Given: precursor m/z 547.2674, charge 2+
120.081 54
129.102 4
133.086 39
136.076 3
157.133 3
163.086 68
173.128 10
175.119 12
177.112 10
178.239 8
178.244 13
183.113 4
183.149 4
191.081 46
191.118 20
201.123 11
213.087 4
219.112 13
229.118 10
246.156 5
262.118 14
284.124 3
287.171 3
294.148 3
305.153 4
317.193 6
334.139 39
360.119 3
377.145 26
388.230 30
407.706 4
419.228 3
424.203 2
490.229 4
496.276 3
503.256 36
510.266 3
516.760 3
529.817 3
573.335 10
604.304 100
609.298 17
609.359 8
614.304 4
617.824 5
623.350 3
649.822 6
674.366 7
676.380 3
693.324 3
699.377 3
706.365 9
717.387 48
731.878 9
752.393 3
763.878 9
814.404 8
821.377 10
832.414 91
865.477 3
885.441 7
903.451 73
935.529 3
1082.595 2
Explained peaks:
175.119: y1 +R
246.156: y2 +A
317.193: y3 +A
388.230: y4 +A
503.256: y5 +D
604.304: y6 +T
717.387: y7 +L
832.414: y8 +D
903.451: y9 +A
191.081: b1 +(carb)-F
262.118: b2 +A
377.145: b3 +D
490.229: b4 +L
699.377: y7-18
814.404: y8-18
407.706: y8-18^2
885.441: y9-18
163.086: a1
201.123: internal DL-28
229.118: internal DL
120.081: imm(F)
Proposed peptide: (carb)-FADLTDAAAR (prob. 80%)

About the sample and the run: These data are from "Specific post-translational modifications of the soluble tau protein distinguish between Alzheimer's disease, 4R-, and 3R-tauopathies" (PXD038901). Sample from Homo sapiens. Experimental condition: material: post mortem brain cortex. Cleaved with trypsin. MS/MS on Orbitrap Fusion Lumos, fragmentation by HCD.